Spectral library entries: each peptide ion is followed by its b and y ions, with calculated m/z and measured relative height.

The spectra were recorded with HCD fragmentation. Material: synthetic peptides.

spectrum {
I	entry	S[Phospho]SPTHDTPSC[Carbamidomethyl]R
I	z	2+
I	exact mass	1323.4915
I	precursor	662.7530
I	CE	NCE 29
# ProductMz RA Ion
1070.468 0.04 y9
973.416 0.72 y8
872.368 0.27 y7
806.272 0.04 b7
735.309 0.67 y6
705.224 0.05 b6
620.282 0.69 y5
579.254 0.53 y10++
535.738 1.00 y9++
519.234 0.46 y4
487.211 0.10 y8++
436.688 0.51 y7++
422.182 0.04 y3
175.119 0.08 y1
}

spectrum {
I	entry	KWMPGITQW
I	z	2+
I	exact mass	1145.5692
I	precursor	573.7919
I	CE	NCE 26
# ProductMz RA Ion
942.487 0.50 b8
832.402 0.06 y7
814.428 0.25 b7
713.380 0.60 b6
701.362 1.00 y6
604.309 0.02 y5
600.296 0.08 b5
547.287 0.01 y4
543.275 0.03 b4
471.747 0.02 b8++
446.222 0.82 b3
434.203 0.20 y3
407.718 0.07 b7++
357.194 0.01 b6++
333.156 0.15 y2
315.182 0.05 b2
205.097 0.47 y1
}

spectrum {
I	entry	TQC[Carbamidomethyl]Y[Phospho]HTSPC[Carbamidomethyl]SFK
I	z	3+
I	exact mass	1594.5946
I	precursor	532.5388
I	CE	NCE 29
# ProductMz RA Ion
963.435 0.06 y8
958.312 0.01 b7
826.376 0.15 y7
747.781 0.02 y11++
725.329 0.15 y6
683.751 1.00 y10++
638.297 0.33 y5
603.736 0.11 y9++
541.244 0.04 y4
482.221 0.08 y8++
436.144 0.02 b6++
390.144 0.01 b3
385.620 0.06 b5++
381.213 0.07 y3
319.652 0.11 y5++
294.181 0.05 y2
230.114 0.21 b2
147.113 0.10 y1
}

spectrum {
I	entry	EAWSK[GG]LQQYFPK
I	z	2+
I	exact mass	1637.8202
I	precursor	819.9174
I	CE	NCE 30
# ProductMz RA Ion
1395.669 0.05 b10
1252.668 0.30 y9
1165.636 0.16 y8
923.499 0.53 y7
829.420 0.08 b6
810.414 0.30 y6
719.878 0.20 y10++
716.336 0.04 b5
682.356 0.15 y5
626.838 0.12 y9++
583.322 0.05 y8++
554.297 0.12 y4
474.198 0.07 b4
391.234 0.32 y3
387.166 0.08 b3
244.166 1.00 y2
201.087 0.06 b2
147.113 0.11 y1
}

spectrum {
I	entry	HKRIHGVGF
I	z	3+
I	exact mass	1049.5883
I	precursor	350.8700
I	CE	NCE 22
# ProductMz RA Ion
443.262 1.00 b8++
414.751 0.48 b7++
365.217 0.09 b6++
336.706 0.04 b5++
223.108 0.19 y2
166.086 0.27 y1
}

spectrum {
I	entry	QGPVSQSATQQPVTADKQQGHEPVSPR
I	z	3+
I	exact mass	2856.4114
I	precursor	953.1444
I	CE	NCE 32
# ProductMz RA Ion
1873.952 0.02 y17
1745.893 0.19 y16
1549.772 0.14 y14
1448.724 0.09 y13
1377.687 0.07 y12
1365.184 0.01 y26++
1336.673 0.04 y25++
1288.147 0.03 y24++
1262.660 0.15 y11
1238.612 0.36 y23++
1195.096 0.13 y22++
1134.565 0.18 y10
1131.067 0.46 y21++
1112.533 0.02 b11
1087.551 0.26 y20++
1052.032 0.31 y19++
1006.506 0.16 y9
1001.509 0.09 y18++
984.474 0.04 b10
937.479 0.10 y17++
878.448 0.19 y8
873.450 1.00 y16++
824.924 0.02 y15++
821.426 0.12 y7
775.390 0.18 y14++
724.866 0.07 y13++
689.347 0.06 y12++
684.367 0.17 y6
631.834 0.18 y11++
597.299 0.03 b6
567.786 0.02 y10++
555.325 0.63 y5
469.241 0.06 b5
458.272 0.02 y4
411.217 0.02 y7++
382.208 0.06 b4
359.204 0.15 y3
283.140 0.08 b3
272.172 0.10 y2
186.087 0.05 b2
175.119 0.04 y1
}

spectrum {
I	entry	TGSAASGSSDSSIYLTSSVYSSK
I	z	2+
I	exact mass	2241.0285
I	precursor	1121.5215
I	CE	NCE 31
# ProductMz RA Ion
1854.860 0.21 y18
1767.828 0.23 y17
1710.807 0.13 y16
1623.775 0.22 y15
1536.743 0.16 y14
1421.716 0.24 y13
1384.623 0.17 b15
1334.684 0.22 y12
1271.539 0.06 b14
1247.652 0.22 y11
1134.568 1.00 y10
1108.475 0.05 b13
971.504 0.67 y9
908.359 0.05 b11
858.420 0.93 y8
821.327 0.06 b10
757.373 0.70 y7
670.341 0.39 y6
619.268 0.08 b8
583.309 0.30 y5
532.236 0.05 b7
484.240 0.87 y4
475.215 0.08 b6
388.183 0.30 b5
321.177 0.53 y3
317.146 0.25 b4
246.108 0.33 b3
234.145 0.22 y2
159.076 0.23 b2
147.113 0.10 y1
}

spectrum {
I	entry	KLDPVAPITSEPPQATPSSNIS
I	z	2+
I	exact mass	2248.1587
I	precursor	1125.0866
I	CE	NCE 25
# ProductMz RA Ion
1248.683 0.03 b12
1227.585 0.02 y12
1151.631 0.51 b11
1098.543 0.55 y11
1072.565 0.35 b21++
1022.588 0.07 b10
1016.023 0.08 b20++
1001.490 0.05 y10
959.002 0.02 b19++
935.556 0.07 b9
915.486 0.02 b18++
871.970 0.02 b17++
834.508 0.13 b8
823.443 0.11 b16++
776.378 0.04 y8
772.920 0.05 b15++
737.401 0.01 b14++
705.341 0.22 y7
624.372 0.55 b6
604.294 1.00 y6
553.334 0.19 b5
420.209 0.02 y4
357.213 0.14 b3
}

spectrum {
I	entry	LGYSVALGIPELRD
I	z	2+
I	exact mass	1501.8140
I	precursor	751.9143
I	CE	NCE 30
# ProductMz RA Ion
1389.737 0.03 y13
1169.652 0.21 y11
1082.620 0.18 y10
983.552 1.00 y9
520.277 0.15 b5
492.280 0.19 y9++
421.208 0.11 b4
400.219 0.03 y7++
334.176 0.11 b3
171.113 0.05 b2
}

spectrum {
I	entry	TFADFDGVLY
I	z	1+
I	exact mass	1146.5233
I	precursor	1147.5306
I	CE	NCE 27
# ProductMz RA Ion
966.457 0.36 b9
853.373 1.00 b8
754.304 0.60 b7
697.283 0.32 b6
582.256 0.24 b5
435.187 0.49 b4
320.160 0.17 b3
295.165 0.12 y2
249.123 0.31 b2
}

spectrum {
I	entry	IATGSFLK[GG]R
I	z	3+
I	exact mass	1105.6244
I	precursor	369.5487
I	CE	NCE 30
# ProductMz RA Ion
922.510 0.04 y7
821.463 0.97 y6
764.441 0.72 y5
677.409 0.64 y4
530.341 1.00 y3
417.257 0.97 y2
382.724 0.10 y5++
339.208 0.11 y4++
265.674 0.04 y3++
185.128 0.34 b2
175.119 0.49 y1
}